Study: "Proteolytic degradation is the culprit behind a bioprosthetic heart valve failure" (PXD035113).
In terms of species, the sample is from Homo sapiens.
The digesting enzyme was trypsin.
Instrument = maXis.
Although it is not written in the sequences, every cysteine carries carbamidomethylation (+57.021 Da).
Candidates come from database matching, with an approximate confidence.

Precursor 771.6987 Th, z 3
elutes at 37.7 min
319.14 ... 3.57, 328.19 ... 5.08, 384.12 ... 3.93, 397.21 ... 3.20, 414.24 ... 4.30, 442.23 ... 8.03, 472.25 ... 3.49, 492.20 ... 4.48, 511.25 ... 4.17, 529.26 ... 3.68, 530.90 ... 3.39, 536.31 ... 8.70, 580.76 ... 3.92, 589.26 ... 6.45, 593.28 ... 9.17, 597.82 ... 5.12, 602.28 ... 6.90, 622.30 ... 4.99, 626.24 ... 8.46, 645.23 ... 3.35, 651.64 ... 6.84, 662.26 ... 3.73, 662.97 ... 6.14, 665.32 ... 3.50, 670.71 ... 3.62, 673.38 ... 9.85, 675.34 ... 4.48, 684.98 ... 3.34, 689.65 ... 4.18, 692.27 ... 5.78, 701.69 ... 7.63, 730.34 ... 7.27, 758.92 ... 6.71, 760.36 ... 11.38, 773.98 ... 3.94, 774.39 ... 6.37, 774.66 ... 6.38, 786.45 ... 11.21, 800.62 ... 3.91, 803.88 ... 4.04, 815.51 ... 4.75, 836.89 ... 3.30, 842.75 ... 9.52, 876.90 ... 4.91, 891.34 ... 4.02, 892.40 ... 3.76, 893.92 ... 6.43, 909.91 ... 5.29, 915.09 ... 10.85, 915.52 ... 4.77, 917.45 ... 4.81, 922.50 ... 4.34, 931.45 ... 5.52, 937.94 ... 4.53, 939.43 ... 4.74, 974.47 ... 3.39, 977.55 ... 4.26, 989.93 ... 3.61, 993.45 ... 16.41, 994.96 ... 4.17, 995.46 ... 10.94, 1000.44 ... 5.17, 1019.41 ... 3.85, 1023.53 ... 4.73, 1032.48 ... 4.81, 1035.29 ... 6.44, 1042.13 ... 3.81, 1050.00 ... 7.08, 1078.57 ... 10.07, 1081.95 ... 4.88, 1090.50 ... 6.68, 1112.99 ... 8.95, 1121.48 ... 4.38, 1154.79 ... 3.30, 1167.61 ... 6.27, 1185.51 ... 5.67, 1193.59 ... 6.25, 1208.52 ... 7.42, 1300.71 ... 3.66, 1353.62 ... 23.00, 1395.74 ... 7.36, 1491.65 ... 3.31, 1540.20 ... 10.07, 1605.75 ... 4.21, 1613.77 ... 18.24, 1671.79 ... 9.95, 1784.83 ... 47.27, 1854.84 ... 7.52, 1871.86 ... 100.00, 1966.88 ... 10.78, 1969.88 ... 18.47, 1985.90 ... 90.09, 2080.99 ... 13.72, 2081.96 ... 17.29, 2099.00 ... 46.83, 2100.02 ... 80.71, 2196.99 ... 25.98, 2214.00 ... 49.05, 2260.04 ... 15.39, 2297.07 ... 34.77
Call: VDLNSNGFICDYELHELFK
Match probability: 99%
Mods: only the fixed ones | Chemical formula: C104H153N25O33S | Monoisotopic mass: 2312.0783 Da | Cleavages seen: 12 of 18 | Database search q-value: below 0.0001 | From protein: Plastin-3 (PLS3, P13797) | Residues: 24-42 | Species: Homo sapiens | Measured neutral mass: 2312.074 Da | Residues the ladder does not order: N6-G7, F8-I9, Y12-E13, E16-K19
Annotation:
ion	m/z
y4	536.31
y5 +H	673.38
y6 +L	786.45
y8 +YE	1078.57
y9 +D	1193.59
y10 +C	1353.62
y12 +FI	1613.77
y14 +NG	1784.83
y15 +S	1871.86
y16 +N	1985.90
y16 2+	993.45
y17 +L	2099.00
y17 2+	1050.00
y18 +D	2214.00
b3 +VDL	328.19
b4 +N	442.23
b5 +S	529.26
y15-NH3	1854.84
y17-H2O	2080.99
y17-NH3	2081.96
y18-NH3	2196.99
b5-H2O	511.25
int NGF	319.14